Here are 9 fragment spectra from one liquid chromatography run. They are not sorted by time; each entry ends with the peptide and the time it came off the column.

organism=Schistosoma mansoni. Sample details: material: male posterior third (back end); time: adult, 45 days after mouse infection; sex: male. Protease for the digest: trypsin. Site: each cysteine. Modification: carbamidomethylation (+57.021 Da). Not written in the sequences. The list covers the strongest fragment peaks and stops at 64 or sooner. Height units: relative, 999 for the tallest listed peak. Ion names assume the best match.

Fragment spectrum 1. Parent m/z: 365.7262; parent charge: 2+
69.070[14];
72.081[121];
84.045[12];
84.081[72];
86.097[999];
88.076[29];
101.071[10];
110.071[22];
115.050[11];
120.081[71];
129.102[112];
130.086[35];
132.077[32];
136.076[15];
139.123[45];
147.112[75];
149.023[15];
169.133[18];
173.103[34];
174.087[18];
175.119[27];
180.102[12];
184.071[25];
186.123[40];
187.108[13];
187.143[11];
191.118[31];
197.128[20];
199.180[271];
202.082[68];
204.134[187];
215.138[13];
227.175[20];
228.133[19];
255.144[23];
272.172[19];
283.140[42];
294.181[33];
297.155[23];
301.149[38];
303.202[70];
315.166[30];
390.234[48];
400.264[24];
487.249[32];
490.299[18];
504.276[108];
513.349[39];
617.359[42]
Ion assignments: 72.081 imm V, 84.081 imm K-NH3, 86.097 imm L/I, 129.102 y1-H2O, 130.086 y1-NH3, 147.112 y1, 174.087 int. NS-CO, 184.071 int. NS-H2O, 186.123 y2-H2O, 187.108 y2-NH3, 199.180 a2, 202.082 int. NS, 204.134 y2, 227.175 b2, 228.133 int. IN, 283.140 int. NSV-H2O, 297.155 int. INS-H2O, 301.149 int. NSV, 303.202 y3, 315.166 int. INS, 390.234 y4, 487.249 y5-NH3, 504.276 y5, 617.359 y6
Possible sequences:
1. LINSVGK (prob. 99%)
Eluted at 17.6 min

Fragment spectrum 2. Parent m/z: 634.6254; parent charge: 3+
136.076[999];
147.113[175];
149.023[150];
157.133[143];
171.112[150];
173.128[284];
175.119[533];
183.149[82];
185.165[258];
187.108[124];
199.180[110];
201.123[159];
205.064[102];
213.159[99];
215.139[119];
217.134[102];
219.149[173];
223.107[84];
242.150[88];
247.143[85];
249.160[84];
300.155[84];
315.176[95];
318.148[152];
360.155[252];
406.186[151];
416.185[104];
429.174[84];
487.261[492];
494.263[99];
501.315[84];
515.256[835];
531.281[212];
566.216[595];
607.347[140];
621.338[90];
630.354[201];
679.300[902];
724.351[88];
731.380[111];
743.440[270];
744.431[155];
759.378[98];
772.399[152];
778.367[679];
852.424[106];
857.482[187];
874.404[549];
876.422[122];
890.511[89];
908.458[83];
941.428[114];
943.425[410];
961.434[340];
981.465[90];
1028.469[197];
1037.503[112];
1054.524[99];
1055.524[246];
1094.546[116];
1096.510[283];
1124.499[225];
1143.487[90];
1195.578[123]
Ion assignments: 136.076 imm Y, 175.119 y1, 185.165 int. VI-CO, 187.108 int. SV, 213.159 int. VI, 360.155 int. PFD, 406.186 y3, 416.185 b4, 487.261 a5, 515.256 b5, 566.216 y4, 679.300 y5, 731.380 a7, 759.378 b7, 778.367 y6, 874.404 b8, 941.428 y7, 943.425 b9-H2O, 961.434 b9, 1028.469 y8, 1096.510 a10, 1124.499 b10, 1143.487 y9
Possible sequences:
1. RDGSVPFDSYVICCAR (prob. 99%)
Eluted at 101.4 min

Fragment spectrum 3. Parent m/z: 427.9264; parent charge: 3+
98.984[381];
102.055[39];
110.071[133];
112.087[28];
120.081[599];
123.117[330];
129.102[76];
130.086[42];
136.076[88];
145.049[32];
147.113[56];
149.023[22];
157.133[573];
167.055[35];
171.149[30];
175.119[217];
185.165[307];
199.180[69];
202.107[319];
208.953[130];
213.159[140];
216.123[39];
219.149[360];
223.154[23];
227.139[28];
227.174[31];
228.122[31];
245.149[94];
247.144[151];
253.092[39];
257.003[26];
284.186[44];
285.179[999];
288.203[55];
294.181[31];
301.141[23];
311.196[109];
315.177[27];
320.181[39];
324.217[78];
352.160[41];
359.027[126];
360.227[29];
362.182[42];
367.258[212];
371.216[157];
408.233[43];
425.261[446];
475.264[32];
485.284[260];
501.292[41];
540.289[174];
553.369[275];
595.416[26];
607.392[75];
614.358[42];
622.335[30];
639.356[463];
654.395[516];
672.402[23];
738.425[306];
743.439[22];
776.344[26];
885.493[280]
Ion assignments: 110.071 imm H, 112.087 imm R-NH3, 120.081 imm F, 157.133 a2, 175.119 y1, 288.203 y2, 320.181 y5++, 352.160 int. VDH, 360.227 int. LVF, 408.233 y3-NH3, 425.261 y3, 540.289 y4, 622.335 y5-NH3, 639.356 y5, 738.425 y6, 885.493 y7
Possible sequences:
1. ALLVFVVDHIR (prob. 99%)
Eluted at 136.3 min

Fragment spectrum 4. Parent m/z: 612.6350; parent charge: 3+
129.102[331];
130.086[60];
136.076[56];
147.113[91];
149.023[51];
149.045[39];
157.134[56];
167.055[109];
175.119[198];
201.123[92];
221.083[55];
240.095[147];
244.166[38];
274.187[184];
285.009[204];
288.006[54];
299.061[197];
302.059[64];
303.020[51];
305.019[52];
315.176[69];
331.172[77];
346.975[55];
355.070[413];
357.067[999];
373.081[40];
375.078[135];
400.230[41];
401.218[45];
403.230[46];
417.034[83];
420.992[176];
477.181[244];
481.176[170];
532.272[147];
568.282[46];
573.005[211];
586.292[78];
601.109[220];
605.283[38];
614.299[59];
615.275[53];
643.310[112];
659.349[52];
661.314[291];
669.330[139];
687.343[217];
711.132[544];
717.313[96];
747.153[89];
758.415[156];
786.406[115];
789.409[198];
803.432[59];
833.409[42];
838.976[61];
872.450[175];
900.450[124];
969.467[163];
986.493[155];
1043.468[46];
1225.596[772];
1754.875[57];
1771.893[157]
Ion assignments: 175.119 y1, 274.187 y2, 331.172 b3, 403.230 y3, 532.272 y4, 568.282 b6-H2O, 586.292 b6, 659.349 a7, 661.314 y5, 669.330 b7-H2O, 687.343 b7, 758.415 a8, 786.406 b8, 789.409 y6, 872.450 y7-CH4SO, 900.450 b9, 986.493 y8-CH4SO
Possible sequences:
1. SSRPGTTVNM[Oxidation]KEEEVR (prob. 99%)
Eluted at 17.4 min

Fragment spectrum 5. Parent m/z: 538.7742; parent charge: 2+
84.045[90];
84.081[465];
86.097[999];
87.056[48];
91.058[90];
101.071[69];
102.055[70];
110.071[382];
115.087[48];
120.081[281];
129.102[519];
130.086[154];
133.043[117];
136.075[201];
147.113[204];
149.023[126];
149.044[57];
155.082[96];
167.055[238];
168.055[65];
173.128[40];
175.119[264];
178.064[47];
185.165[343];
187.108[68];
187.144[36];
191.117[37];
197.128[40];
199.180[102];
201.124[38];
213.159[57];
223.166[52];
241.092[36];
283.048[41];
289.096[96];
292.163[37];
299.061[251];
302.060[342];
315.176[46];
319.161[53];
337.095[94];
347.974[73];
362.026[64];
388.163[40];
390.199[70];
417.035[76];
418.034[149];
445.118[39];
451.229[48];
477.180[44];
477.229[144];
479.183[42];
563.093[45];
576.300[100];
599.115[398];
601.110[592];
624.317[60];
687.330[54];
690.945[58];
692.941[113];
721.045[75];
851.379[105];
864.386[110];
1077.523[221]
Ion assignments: 84.045 imm Q-NH3, 84.081 imm K-NH3, 86.097 imm L/I, 101.071 imm Q, 129.102 y1-H2O, 130.086 y1-NH3, 133.043 imm C(cam), 147.113 y1, 185.165 a2, 213.159 b2, 319.161 y3, 388.163 int. CQV, 390.199 y4, 477.229 y5, 576.300 y6, 687.330 y7-NH3, 864.386 y8
Possible sequences:
1. VICQVSAGDK (prob. 99%)
Eluted at 20.4 min

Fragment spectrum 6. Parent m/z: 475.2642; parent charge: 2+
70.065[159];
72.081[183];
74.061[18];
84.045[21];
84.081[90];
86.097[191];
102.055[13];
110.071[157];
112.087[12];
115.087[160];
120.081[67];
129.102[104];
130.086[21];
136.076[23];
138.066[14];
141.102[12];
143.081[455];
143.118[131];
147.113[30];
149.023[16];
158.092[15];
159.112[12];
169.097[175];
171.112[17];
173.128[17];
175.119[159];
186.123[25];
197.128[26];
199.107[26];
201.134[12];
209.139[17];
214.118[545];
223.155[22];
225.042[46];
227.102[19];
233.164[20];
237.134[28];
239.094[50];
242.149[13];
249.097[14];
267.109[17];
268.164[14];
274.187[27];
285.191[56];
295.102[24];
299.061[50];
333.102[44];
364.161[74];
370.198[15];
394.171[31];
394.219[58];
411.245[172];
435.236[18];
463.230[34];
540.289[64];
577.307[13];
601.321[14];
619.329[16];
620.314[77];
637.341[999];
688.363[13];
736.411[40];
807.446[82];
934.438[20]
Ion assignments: 70.065 imm P, 72.081 imm V, 84.045 imm E-H2O, 102.055 imm E, 110.071 imm H, 112.087 imm R-NH3, 115.087 a2, 143.081 b2, 143.118 int. AV-CO, 158.092 y1-NH3, 171.112 int. AV, 175.119 y1, 186.123 a3, 197.128 int. VP, 199.107 int. PE-CO, 209.139 int. HV-CO, 214.118 b3, 227.102 int. PE, 237.134 int. HV, 242.149 int. AAV, 249.097 int. EH-H2O, 267.109 int. EH, 268.164 int. AVP, 274.187 y2, 364.161 int. PEH, 394.219 y3-NH3, 411.245 y3, 463.230 int. VPEH, 540.289 y4, 619.329 y5-H2O, 620.314 y5-NH3, 637.341 y5, 736.411 y6, 807.446 y7
Possible sequences:
1. AAAVPEHVR (prob. 99%)
Eluted at 15.7 min

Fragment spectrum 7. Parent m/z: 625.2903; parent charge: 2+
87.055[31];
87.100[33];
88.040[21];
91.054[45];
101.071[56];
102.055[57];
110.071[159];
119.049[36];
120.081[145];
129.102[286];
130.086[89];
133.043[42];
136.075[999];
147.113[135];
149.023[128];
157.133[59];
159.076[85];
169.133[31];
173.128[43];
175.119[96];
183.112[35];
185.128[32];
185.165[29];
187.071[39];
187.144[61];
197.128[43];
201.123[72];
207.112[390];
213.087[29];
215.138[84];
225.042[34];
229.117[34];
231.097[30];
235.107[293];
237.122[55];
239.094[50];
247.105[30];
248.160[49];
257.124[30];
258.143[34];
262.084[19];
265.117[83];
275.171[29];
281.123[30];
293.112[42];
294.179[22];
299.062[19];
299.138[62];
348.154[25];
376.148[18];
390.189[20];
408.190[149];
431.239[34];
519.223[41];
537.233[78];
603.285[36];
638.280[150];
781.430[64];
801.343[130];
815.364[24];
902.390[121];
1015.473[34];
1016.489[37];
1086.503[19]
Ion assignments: 102.055 imm E, 129.102 y1-H2O, 130.086 y1-NH3, 133.043 imm C(cam), 136.075 imm Y, 147.113 y1, 157.133 int. AL-CO, 185.128 int. AL, 187.144 int. LT-CO, 197.128 int. LT-H2O, 207.112 a2, 213.087 int. TE-H2O, 215.138 int. LT, 231.097 int. TE, 235.107 b2, 237.122 int. TY-CO, 247.105 int. TY-H2O, 248.160 y2, 262.084 int. CT, 265.117 int. TY, 408.190 y3, 519.223 y4-H2O, 537.233 y4, 638.280 y5, 801.343 y6, 902.390 y7, 1015.473 y8, 1086.503 y9
Possible sequences:
1. YALTYTECTK (prob. 99%)
Eluted at 55.0 min

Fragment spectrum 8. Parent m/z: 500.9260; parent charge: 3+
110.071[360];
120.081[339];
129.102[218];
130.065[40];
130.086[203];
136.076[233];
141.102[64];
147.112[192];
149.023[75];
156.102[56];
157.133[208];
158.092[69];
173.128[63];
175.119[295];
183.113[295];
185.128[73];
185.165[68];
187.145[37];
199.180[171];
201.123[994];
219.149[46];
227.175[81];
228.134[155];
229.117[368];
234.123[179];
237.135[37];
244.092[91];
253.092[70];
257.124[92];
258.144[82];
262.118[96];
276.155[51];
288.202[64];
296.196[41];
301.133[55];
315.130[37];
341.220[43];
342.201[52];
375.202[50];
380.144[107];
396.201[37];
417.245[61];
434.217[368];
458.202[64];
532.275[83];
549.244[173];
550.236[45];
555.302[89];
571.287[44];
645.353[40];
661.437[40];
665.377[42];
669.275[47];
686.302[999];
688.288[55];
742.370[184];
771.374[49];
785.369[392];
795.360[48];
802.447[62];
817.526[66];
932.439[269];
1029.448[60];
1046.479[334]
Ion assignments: 110.071 imm H, 120.081 imm F, 158.092 y1-NH3, 175.119 y1, 199.180 int. LL-CO, 201.123 a2, 227.175 int. LL, 228.134 int. LN, 229.117 b2, 234.123 int. NF-CO, 237.135 int. VH, 244.092 int. DQ, 253.092 int. HD, 262.118 int. NF, 341.220 int. LLN, 342.201 b3, 375.202 int. LNF, 434.217 y3, 549.244 y4, 669.275 y5-NH3, 686.302 y5, 785.369 y6, 932.439 y7, 1029.448 y8-NH3, 1046.479 y8
Possible sequences:
1. LDLLNFVHDQMR (prob. 99%)
Eluted at 145.8 min

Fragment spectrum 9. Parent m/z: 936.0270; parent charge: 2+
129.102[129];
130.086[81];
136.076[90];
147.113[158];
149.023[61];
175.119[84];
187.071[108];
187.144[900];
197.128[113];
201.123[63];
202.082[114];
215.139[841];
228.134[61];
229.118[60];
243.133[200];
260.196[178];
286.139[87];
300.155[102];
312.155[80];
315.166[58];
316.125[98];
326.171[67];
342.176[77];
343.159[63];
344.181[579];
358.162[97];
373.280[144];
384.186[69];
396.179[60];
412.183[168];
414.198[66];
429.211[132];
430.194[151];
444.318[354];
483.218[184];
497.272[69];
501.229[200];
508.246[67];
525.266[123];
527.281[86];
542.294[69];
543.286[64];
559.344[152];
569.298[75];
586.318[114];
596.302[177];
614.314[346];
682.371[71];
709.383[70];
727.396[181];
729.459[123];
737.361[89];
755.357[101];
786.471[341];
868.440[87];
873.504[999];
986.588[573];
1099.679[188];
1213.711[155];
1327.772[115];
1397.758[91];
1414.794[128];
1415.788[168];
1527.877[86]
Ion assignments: 129.102 y1-H2O, 130.086 y1-NH3, 147.113 y1, 187.071 int. DA, 187.144 a2, 197.128 b2-H2O, 201.123 int. LS, 202.082 int. SN, 215.139 b2, 228.134 int. NL, 229.118 int. LD, 243.133 int. LE, 260.196 y2, 286.139 int. GLD, 300.155 int. LDA, 315.166 int. LSN, 316.125 int. SNN, 326.171 b3-H2O, 342.176 int. NNL, 343.159 int. GGLD, 344.181 b3, 373.280 y3, 429.211 int. LSNN, 444.318 y4, 559.344 y5, 755.357 b7-NH3, 786.471 y8, 868.440 b8-NH3, 873.504 y9, 986.588 y10, 1099.679 y11, 1213.711 y12, 1397.758 y14-NH3, 1414.794 y14, 1415.788 y14 isotope, 1527.877 y15
Possible sequences:
1. TLELSNNLISGGLDALLK (prob. 99%)
Eluted at 192.8 min